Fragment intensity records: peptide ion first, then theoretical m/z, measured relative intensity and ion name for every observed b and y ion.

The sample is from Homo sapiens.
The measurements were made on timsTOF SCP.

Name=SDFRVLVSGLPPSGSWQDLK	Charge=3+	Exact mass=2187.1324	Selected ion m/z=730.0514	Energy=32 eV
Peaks
[503.282:65] y4;[509.254:100] y9(2+);[537.801:57] b10(2+);[557.780:58] y10(2+);[586.327:61] b11(2+)
[961.510:35] b9;[1017.500:47] y9;[1074.594:60] b10;[1114.553:67] y10
$$$$

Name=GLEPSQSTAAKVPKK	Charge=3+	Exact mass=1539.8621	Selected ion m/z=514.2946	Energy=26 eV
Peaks
[300.155:33] b3;[372.261:66] y3;[465.293:100] y9(2+);[471.329:31] y4;[529.322:50] y10(2+)
[572.838:72] y11(2+);[621.364:53] y12(2+);[741.498:24] y7;[842.546:29] y8;[929.578:41] y9
$$$$

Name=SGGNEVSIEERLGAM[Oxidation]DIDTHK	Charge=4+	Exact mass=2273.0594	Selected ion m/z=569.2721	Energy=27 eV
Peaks
[307.169:100] y5(2+);[316.125:38] b4;[438.200:90] y7(2+);[445.168:62] b5;[500.246:32] y4
[544.236:56] b6;[613.330:78] y5;[636.822:68] y11(2+);[701.343:70] y12(2+);[728.357:51] y6
[765.865:70] y13(2+);[822.406:47] y14(2+);[865.923:40] y15(2+)
$$$$

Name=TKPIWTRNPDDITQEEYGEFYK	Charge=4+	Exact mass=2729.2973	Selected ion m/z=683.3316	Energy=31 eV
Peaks
[310.176:25] y2;[403.690:32] y6(2+);[457.245:24] y3;[499.283:23] b8(2+);[532.732:26] y8(2+)
[586.287:22] y4;[643.309:43] y5;[647.285:27] y10(2+);[662.836:49] b11(2+);[719.378:100] b12(2+)
[769.902:19] b13(2+);[806.372:31] y6;[833.931:22] b14(2+);[898.452:25] b15(2+);[935.415:18] y7
[997.558:10] b8;[1064.457:11] y8;[1137.537:33] b19(2+);[1192.516:25] y9;[1211.072:10] b20(2+)
[1324.664:14] b11;[1437.749:16] b12
$$$$

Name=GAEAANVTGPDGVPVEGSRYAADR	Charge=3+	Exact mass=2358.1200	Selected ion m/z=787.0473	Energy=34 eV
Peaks
[400.183:66] b5;[613.294:65] b7;[688.849:35] y13(2+);[714.342:56] b8;[823.400:63] y16(2+)
[873.924:47] y17(2+);[923.458:47] y18(2+);[980.480:64] y19(2+);[1015.998:100] y20(2+);[1139.533:28] b13
$$$$

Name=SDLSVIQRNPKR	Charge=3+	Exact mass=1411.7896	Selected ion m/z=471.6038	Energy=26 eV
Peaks
[399.738:37] y6(2+);[400.267:22] y3;[456.280:84] y7(2+);[505.815:100] y8(2+);[514.310:80] y4
[549.331:66] y9(2+);[605.873:44] y10(2+);[663.386:52] y11(2+)
$$$$